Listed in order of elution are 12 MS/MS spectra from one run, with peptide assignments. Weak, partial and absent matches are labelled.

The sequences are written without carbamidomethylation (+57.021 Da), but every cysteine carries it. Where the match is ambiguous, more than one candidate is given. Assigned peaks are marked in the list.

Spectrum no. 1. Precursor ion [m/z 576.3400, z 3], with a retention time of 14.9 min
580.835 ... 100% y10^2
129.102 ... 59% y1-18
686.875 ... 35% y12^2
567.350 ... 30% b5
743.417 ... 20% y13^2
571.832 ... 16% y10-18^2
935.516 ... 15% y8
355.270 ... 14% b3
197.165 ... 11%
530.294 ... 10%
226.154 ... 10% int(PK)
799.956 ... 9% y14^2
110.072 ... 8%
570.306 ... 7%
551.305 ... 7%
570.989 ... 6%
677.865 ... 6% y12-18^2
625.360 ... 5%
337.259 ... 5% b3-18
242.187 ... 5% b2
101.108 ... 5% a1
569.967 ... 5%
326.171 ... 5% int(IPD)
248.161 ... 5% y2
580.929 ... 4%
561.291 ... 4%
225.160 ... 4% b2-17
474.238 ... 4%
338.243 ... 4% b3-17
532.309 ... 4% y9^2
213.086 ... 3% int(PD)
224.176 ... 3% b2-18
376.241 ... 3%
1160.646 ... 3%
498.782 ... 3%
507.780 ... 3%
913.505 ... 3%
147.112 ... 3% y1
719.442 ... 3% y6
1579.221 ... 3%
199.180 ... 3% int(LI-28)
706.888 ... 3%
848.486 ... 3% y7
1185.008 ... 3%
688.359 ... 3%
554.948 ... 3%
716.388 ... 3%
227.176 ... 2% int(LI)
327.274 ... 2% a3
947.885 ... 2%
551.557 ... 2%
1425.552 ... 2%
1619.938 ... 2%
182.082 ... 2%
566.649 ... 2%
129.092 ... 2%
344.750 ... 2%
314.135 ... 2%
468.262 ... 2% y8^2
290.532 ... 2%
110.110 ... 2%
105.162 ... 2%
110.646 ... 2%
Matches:
#1 KLIPDPKSESKQKTK [0.99]
Mass error: -0.4 ppm
Explained intensity: 74%

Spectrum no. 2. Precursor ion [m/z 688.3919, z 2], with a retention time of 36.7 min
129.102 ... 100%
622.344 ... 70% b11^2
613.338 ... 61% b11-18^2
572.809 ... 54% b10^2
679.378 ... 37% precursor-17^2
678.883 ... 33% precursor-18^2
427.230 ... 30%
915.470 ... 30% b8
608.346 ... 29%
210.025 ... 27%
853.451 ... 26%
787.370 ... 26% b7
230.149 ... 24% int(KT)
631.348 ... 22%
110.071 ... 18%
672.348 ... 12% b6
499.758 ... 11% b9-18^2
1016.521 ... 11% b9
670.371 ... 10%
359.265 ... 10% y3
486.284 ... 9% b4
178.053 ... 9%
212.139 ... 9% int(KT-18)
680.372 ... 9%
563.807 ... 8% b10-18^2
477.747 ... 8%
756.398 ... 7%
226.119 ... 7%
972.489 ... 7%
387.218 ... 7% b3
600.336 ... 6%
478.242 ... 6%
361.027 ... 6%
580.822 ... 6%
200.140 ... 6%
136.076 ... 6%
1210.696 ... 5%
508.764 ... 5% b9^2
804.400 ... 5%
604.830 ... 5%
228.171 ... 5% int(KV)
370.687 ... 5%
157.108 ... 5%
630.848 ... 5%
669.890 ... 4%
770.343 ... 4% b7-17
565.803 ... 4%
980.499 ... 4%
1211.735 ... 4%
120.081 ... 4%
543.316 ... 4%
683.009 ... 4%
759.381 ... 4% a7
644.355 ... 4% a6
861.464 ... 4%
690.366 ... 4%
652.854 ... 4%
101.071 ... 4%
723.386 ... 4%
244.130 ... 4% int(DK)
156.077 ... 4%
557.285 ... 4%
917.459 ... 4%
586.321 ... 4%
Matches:
#1 RMVVGEDKTKVL at M+1 [0.99]
Explained intensity: 50%

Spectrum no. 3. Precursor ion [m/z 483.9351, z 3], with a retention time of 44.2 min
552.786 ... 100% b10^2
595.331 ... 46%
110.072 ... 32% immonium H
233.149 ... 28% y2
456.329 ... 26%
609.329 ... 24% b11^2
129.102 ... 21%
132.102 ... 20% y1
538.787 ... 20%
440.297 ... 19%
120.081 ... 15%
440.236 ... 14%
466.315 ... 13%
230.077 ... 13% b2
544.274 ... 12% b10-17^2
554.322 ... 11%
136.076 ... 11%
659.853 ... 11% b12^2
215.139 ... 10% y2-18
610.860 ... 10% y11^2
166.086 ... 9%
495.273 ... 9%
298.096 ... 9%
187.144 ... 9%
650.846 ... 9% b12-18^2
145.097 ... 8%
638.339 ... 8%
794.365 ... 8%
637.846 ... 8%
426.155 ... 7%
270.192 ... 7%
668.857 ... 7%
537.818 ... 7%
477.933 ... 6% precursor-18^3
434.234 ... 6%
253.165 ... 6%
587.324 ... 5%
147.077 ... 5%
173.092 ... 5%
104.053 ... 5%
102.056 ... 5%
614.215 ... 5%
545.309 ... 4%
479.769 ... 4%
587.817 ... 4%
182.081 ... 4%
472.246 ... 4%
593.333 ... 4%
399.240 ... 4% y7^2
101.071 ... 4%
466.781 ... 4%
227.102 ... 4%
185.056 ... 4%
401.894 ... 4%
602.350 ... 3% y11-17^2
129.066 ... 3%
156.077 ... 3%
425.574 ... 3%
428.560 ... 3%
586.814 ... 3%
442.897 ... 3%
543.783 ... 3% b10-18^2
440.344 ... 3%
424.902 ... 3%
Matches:
#1 DNLPRGSRAHITL [0.99]
Mass error: -0.9 ppm
Explained intensity: 41%

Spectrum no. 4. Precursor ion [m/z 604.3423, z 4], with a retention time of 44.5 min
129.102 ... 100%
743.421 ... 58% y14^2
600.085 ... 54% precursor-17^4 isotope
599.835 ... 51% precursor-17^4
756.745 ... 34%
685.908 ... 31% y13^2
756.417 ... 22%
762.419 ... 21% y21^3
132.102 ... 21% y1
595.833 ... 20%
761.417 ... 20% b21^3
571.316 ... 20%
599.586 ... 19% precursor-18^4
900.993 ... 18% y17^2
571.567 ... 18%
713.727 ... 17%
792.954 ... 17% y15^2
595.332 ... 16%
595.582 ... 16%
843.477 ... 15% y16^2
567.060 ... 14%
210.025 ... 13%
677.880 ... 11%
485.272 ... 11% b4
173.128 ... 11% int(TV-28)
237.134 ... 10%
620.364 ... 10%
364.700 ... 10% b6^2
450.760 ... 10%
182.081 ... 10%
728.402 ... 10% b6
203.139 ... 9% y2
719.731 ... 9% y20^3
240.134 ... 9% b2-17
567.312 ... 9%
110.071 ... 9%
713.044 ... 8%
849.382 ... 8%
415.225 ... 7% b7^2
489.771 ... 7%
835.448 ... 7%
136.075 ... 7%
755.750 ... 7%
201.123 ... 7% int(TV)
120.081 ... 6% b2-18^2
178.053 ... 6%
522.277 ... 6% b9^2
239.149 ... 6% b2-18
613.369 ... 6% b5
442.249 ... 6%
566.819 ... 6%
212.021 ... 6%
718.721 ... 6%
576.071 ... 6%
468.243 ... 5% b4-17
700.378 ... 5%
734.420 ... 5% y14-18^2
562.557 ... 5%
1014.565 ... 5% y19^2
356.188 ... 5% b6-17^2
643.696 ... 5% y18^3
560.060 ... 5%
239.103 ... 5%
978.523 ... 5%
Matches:
#1 KQEVKDTVDGQRILEKKGSAAL at M+1 [0.99]
Explained intensity: 50%

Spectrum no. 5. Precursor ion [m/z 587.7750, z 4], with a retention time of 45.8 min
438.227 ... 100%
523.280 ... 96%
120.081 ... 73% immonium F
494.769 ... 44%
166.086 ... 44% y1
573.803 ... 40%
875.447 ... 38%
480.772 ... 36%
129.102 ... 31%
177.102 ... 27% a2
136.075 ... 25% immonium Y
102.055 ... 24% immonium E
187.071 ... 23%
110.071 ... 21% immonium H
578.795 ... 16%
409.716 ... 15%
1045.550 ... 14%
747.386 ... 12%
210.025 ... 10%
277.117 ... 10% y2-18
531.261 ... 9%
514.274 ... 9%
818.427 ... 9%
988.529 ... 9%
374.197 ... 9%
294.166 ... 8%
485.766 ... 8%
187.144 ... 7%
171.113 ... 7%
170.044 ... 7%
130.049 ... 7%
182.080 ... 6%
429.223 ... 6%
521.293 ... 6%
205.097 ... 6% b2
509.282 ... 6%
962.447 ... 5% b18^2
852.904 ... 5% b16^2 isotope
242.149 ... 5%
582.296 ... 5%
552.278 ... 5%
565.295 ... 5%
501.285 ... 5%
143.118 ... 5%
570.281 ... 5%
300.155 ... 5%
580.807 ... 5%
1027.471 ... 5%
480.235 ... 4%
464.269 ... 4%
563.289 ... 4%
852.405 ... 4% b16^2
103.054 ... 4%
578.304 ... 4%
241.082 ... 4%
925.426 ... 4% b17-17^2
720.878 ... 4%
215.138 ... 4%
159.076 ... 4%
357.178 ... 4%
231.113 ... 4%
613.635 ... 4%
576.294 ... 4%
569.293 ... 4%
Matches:
#1 GFGGTGKKSHNKQFDNYGEEF at M+1 [0.60]

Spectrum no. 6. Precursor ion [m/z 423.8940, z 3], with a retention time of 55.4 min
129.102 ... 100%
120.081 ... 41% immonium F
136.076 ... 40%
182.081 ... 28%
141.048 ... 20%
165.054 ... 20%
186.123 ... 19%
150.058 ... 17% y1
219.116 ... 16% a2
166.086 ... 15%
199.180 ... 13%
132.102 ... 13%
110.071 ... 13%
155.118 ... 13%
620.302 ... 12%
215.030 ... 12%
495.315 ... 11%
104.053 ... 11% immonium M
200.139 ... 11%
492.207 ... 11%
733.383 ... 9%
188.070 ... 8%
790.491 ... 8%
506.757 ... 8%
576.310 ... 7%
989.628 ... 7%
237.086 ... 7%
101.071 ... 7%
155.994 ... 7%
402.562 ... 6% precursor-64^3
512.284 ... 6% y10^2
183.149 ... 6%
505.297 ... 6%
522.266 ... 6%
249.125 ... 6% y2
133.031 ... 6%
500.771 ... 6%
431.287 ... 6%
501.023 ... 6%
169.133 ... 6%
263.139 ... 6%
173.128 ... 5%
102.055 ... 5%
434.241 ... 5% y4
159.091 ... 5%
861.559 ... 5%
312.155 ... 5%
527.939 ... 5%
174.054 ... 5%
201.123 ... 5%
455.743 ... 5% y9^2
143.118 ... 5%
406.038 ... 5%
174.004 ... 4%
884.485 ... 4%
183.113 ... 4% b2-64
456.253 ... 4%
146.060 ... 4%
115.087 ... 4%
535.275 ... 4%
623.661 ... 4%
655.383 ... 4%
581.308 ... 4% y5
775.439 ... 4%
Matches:
#1 M(ox)VLGKGSFGKVM [0.90]
Mass error: -1.5 ppm
Explained intensity: 18%

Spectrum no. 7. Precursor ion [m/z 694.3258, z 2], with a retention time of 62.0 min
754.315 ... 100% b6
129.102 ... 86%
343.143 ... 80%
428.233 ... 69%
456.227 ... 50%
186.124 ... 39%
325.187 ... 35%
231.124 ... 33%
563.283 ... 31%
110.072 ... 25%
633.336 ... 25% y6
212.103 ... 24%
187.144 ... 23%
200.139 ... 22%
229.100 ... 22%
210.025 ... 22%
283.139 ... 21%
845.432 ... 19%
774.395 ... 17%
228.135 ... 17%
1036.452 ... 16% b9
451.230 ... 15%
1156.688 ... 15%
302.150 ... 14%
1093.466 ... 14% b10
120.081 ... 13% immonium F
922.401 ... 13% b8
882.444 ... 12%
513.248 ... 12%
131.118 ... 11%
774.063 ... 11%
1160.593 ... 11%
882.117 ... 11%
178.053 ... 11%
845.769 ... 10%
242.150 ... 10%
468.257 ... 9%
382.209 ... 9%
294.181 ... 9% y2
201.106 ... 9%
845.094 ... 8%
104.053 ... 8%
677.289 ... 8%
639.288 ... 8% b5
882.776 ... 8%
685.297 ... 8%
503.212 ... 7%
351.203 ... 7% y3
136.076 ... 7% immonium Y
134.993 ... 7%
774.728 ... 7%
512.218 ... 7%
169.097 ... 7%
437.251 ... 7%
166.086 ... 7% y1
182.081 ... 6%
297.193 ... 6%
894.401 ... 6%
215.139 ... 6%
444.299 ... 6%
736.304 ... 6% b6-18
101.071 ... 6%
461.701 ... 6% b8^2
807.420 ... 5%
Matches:
#1 GDRYFDPANGKF at M+1 [0.99]
Explained intensity: 20%

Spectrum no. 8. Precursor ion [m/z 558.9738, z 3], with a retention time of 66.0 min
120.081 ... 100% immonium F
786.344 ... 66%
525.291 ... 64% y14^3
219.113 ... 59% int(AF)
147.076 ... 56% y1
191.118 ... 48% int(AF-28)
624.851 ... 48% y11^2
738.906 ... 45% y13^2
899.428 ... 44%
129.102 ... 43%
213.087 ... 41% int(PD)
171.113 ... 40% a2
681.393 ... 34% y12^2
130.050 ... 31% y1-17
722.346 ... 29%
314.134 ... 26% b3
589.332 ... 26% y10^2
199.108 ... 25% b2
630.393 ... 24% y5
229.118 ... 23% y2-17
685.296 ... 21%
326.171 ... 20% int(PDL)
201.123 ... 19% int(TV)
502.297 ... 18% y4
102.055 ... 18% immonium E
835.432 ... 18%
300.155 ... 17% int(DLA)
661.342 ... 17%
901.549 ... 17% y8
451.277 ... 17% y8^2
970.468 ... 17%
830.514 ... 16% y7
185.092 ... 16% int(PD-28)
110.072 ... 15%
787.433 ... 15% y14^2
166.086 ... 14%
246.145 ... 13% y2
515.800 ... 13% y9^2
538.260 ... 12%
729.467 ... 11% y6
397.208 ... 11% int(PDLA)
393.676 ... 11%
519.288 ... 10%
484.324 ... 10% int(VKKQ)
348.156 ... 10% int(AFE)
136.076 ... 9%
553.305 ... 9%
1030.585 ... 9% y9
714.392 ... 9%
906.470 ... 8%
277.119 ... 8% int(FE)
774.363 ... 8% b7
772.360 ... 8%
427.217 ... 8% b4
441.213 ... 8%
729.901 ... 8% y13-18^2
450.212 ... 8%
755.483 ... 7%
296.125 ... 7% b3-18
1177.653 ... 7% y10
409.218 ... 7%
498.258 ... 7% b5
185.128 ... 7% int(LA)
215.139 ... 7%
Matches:
#1 TPDLAFEATVKKQVQ [0.99]
Mass error: +0.4 ppm
Explained intensity: 72%

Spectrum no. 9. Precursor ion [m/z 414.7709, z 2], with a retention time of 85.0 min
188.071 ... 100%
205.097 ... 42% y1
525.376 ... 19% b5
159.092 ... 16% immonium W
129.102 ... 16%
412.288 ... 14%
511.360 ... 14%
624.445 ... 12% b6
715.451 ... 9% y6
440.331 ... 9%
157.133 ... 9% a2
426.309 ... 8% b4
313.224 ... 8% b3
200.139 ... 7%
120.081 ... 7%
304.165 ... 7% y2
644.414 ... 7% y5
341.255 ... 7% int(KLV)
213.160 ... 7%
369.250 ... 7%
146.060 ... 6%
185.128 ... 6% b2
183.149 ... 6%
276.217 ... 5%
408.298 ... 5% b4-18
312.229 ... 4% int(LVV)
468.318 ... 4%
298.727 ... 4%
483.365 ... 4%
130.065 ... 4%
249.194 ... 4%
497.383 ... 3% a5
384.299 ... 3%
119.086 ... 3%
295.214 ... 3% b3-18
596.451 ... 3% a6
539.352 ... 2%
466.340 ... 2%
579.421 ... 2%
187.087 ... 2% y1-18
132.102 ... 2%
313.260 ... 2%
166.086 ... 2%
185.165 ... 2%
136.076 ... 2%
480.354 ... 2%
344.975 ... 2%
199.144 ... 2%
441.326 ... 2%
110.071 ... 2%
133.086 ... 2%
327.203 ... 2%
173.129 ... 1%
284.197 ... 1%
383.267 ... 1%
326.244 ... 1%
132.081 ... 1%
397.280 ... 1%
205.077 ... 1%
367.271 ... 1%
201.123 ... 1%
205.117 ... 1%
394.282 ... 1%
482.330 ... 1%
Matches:
#1 IAKLVVW [0.99]
Mass error: +0.4 ppm
Explained intensity: 39%

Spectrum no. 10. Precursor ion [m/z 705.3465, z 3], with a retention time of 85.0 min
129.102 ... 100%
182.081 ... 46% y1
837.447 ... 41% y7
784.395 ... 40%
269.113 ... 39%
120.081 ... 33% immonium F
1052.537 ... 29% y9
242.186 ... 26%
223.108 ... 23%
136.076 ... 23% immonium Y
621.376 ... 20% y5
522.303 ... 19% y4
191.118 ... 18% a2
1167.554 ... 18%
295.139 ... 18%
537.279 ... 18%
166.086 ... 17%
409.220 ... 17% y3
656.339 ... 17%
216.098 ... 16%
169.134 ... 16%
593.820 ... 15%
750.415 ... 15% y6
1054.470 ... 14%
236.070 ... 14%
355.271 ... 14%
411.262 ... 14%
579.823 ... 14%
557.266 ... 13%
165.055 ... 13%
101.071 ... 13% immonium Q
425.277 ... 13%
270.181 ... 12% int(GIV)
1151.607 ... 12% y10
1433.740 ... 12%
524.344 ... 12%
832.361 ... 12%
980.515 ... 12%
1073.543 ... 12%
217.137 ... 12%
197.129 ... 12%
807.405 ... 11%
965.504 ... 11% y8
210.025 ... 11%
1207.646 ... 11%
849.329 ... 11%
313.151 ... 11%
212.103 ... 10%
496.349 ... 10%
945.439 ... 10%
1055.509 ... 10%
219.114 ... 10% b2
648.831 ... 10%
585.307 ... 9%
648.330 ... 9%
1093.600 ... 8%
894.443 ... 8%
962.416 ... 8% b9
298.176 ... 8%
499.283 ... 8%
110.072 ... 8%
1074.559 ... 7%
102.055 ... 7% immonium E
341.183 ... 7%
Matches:
#1 AFSQDENGIVSQSEVIRAY at M+1 [0.99]
Explained intensity: 31%

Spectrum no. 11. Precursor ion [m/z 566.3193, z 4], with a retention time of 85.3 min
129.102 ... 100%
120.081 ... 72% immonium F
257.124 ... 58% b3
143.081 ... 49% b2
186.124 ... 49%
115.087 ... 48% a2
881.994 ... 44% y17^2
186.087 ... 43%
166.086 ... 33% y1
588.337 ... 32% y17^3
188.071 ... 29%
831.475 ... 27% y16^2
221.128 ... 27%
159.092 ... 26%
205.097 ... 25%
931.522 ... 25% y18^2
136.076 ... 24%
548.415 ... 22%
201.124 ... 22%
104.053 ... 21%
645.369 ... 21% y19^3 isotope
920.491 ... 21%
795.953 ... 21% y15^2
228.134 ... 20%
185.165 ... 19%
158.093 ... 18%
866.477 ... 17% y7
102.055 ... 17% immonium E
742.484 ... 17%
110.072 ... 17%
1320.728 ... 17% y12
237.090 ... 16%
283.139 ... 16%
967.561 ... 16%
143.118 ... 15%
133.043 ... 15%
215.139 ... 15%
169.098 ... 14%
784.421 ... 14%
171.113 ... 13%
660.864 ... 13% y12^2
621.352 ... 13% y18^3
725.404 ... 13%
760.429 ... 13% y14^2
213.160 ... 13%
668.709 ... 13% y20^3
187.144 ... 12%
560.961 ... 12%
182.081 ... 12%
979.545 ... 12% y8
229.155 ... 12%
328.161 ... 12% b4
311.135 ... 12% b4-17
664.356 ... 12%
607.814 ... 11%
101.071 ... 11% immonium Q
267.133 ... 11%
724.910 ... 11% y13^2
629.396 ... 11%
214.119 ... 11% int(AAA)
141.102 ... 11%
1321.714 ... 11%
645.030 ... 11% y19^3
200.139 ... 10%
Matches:
#1 AANAAVTAAAKGQGVLSEKLRSF at M+2 [0.99]
Explained intensity: 44%

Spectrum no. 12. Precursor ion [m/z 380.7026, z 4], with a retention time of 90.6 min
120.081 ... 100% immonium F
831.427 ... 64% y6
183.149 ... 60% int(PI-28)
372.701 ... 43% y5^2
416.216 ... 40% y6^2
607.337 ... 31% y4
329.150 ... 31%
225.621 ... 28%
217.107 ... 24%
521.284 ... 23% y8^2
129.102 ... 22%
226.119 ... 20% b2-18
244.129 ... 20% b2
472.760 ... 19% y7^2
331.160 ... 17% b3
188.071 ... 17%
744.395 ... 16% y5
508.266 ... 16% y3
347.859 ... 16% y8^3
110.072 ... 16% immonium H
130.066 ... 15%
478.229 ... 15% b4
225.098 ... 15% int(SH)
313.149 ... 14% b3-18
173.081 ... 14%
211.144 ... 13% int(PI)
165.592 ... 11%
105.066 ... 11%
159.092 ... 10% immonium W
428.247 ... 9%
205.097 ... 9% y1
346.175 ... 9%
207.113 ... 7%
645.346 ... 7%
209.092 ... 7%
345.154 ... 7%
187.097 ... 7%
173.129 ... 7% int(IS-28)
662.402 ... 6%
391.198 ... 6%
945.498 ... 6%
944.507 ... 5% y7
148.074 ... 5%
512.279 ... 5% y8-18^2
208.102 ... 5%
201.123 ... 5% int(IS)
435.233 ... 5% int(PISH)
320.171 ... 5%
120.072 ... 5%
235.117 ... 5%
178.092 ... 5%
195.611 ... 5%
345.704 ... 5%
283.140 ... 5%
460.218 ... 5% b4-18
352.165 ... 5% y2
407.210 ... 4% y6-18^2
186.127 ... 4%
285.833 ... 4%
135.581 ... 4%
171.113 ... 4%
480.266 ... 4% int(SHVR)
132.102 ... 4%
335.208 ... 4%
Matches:
#1 DKSFPISHVRFW at M+1 [0.98]
Explained intensity: 67%

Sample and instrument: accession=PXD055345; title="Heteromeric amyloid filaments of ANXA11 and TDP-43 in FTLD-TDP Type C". Source species: Homo sapiens. Sample conditions: material: prefrontal cortex, sarkosyl-insoluble filament extract; clinical group: FTLD-TDP type C; extract: sarkosyl-insoluble, chymotrypsin digest; fraction: 3. Protein digestion was performed with chymotrypsin. Note that the data were acquired on Q Exactive Plus with HCD fragmentation.